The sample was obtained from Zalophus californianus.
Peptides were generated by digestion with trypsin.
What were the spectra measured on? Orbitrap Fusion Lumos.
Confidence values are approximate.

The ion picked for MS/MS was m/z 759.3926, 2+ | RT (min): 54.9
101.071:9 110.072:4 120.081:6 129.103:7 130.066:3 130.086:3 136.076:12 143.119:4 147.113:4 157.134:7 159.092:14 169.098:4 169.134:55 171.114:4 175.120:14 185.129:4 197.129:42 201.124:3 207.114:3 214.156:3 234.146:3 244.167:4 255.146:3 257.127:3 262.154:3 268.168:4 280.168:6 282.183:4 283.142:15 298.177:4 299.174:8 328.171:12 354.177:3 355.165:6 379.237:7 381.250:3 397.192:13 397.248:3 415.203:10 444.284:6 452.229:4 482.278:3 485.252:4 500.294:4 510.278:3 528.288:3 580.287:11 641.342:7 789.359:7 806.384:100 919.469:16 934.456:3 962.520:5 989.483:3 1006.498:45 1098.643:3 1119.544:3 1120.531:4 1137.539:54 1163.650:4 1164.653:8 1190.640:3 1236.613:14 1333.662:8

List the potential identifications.
LAPVMSLPEQYNR (99%)

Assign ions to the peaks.
- y1, 175.120
- y3, 452.229
- y4, 580.287
- y6, 806.384
- y7, 919.469
- y8, 1006.498
- y9, 1137.539
- y10, 1236.613
- y11, 1333.662
- b2, 185.129
- b3, 282.183
- b4, 381.250
- y6-NH3, 789.359
- y8-NH3, 989.483
- a2, 157.134
- int. AP, 169.098
- int. PV-CO, 169.134
- int. PV, 197.129
- int. SL, 201.124
- int. APV, 268.168
- int. SLP-H2O, 280.168
- int. SLP, 298.177
- int. PVM, 328.171
- int. PEQ, 355.165
- int. PVMS, 415.203
- int. PVMSL, 528.288
- imm(Q), 101.071
- imm(Y), 136.076